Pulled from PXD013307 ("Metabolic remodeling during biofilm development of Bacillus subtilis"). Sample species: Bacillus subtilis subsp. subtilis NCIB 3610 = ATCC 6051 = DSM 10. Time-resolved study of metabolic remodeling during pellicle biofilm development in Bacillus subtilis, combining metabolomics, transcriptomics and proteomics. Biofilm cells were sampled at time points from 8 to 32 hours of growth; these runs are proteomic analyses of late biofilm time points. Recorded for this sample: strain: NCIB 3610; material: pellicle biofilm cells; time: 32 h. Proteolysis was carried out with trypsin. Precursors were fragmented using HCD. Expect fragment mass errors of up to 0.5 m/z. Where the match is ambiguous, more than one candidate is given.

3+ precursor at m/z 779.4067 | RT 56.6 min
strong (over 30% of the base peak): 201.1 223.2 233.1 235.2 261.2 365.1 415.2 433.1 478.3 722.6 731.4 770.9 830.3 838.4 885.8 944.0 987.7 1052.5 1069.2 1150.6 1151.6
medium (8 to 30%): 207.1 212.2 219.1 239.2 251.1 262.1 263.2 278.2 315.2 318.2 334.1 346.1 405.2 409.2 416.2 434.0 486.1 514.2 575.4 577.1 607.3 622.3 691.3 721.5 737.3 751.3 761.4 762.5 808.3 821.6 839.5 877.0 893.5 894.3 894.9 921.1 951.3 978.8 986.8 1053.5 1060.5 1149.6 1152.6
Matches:
1. EAYSVQTPHTAVTLFNVLSMK 0.99
Mods: none; Mass error: +4.3 ppm; Cleavages seen: 12 of 20; Protein's organism: Bacillus subtilis
Matched peaks: 278.2 y(2) +MK, 365.1 y(3) +S, 478.3 y(4) +L, 577.1 y(5) +V, 691.3 y(6) +N, 838.4 y(7) +F, 1052.5 y(9) +TL, 1151.6 y(10) +V, 830.3 y(15)++, 894.3 y(16)++ +Q, 944.0 y(17)++ +V, 201.1 b(2) +EA, 433.1 b(4)-H2O, 921.1 b(17)-H2O++, 751.3 a(7), 346.1 b(3)-H2O or y(6)++, 986.8 b(18)++ or y(18)++, 434.0 b(4)-H2O iso1, 839.5 y(7) iso1, 1053.5 y(9) iso1, 1152.6 y(10) iso1